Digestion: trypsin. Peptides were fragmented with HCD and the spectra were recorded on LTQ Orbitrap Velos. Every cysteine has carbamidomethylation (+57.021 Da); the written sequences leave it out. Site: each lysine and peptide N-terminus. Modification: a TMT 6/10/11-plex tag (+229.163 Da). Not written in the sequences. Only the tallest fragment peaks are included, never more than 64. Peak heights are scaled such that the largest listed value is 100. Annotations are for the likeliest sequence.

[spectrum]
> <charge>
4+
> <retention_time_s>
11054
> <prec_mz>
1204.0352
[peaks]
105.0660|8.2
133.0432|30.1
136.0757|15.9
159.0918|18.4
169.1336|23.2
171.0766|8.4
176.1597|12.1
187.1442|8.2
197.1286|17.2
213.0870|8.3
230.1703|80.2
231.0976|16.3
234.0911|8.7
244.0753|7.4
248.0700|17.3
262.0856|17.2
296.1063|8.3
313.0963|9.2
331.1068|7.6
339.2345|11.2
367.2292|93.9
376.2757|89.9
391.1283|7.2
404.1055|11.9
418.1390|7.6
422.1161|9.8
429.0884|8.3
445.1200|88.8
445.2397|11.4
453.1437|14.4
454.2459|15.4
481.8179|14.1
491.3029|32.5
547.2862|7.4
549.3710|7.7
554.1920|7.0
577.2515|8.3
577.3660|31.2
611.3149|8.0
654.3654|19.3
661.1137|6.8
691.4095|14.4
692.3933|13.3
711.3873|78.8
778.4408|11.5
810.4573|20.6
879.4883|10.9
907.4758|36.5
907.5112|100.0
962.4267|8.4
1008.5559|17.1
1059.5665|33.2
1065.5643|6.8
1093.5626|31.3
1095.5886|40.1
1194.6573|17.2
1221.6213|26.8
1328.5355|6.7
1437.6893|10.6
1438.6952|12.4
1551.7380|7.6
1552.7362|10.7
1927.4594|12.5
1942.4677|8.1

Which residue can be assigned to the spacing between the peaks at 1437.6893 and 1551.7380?
Difference 114.0487, in line with asparagine (N) (residue mass 114.0429).

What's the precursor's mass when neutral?
4812.112 Da, from (m/z − 1.00728) × 4.

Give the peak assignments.
376.28 y1+ +K; 491.30 y2+ +D; 654.37 y3+ +Y; 711.39 y4+ +G; 810.46 y5+ +V; 907.51 y6+ +P; 1008.56 y7+ +T; 1095.59 y8+ +S; 1194.66 y9+ +V; 367.23 b1+ +H; 577.37 b3+ +PI; 691.41 b4+ +N; 778.44 b5+ +S; 907.48 b6+ +E; 454.25 b6++; 1093.56 b7+ +W; 547.29 b7++; 1221.62 b8+ +Q; 611.31 b8++; 1437.69 b10+ +TD; 1551.74 b11+ +N; 445.24 b6-H2O++; 962.43 b14-H2O++; 339.23 a1+; 549.37 a3+; 879.49 a6+; 1065.56 a7+; 169.13 internal PV-CO; 197.13 internal PV; 213.09 internal ET-H2O; 231.10 internal ET; 234.09 internal TC-CO; 244.08 internal TC-H2O; 248.07 internal SC; 262.09 internal TC; 391.13 internal CET; 404.11 internal CTC-H2O; 422.12 internal CTC; 453.14 internal CYE; 554.19 internal TCYE; 133.04 immonium C(cam); 136.08 immonium Y; 159.09 immonium W; 230.17 cleaved tag; 1438.70 b10+ 13C; 1552.74 b11+ 13C

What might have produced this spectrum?
HPINSEWQTDNCETCTCYETEISCCTLVSTPVGYDK
Certainty: confident

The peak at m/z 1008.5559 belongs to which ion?
The peak at m/z 1008.5559 belongs to y7+, i.e. the last 7 residues (TPVGYDK), charge 1+.

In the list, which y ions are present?
y1, y2, y3, y4, y5, y6, y7, y8 and y9.

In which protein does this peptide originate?
Beta-microseminoprotein (MSMB, P08118), residues 46 to 81.